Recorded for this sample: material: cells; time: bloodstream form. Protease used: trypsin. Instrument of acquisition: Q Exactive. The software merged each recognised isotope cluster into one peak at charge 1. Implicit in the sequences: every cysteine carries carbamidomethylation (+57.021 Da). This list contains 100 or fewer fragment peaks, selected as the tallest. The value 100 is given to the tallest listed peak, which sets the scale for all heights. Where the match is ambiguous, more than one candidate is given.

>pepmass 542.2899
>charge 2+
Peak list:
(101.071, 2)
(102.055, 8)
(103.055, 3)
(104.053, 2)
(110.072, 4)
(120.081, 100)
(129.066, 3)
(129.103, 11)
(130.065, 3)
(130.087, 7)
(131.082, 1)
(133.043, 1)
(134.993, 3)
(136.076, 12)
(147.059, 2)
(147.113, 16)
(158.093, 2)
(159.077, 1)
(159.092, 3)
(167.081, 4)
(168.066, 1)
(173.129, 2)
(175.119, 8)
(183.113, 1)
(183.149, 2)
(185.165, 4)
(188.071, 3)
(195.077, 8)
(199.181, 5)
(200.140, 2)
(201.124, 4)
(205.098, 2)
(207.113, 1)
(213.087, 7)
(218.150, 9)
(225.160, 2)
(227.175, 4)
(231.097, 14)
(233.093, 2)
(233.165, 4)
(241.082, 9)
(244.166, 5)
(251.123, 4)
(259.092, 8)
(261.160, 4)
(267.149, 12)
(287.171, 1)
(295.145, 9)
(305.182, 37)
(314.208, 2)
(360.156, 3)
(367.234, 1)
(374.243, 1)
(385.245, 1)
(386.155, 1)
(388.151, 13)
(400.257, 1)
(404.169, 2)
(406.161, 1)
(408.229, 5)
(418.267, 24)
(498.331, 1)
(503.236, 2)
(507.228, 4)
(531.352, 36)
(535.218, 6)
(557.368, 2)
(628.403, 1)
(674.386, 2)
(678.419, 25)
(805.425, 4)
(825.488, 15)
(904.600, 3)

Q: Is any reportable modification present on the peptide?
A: No, none.

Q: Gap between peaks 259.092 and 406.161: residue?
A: Gap 147.069: phenylalanine (F), residue mass 147.068.

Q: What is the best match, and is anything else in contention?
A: EEFFLISAK, probability 0.99

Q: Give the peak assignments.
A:
147.113,y1
218.150,y2
305.182,y3
418.267,y4
531.352,y5
678.419,y6
825.488,y7
259.092,b2
406.161,b3
129.103,y1-H2O
130.087,y1-NH3
200.140,y2-H2O
201.124,y2-NH3
287.171,y3-H2O
400.257,y4-H2O
241.082,b2-H2O
388.151,b3-H2O
535.218,b4-H2O
102.055,a1
231.097,a2
131.082,int(SA-CO)
159.077,int(SA)
199.181,int(LI-CO)
227.175,int(LI)
233.165,int(FL-CO)
261.160,int(FL)
267.149,int(FF-CO)
295.145,int(FF)
314.208,int(LIS)
374.243,int(FLI)
385.245,int(LISA)
408.229,int(FFL)
120.081,imm F

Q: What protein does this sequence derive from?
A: Golgi/lysosome glycoprotein 1 (Tb08.26N11.310, Q581Z5), residues 205 to 213.

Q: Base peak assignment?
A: m/z 120.081 represents imm F, namely the immonium ion of phenylalanine.

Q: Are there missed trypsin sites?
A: Missed sites: 0.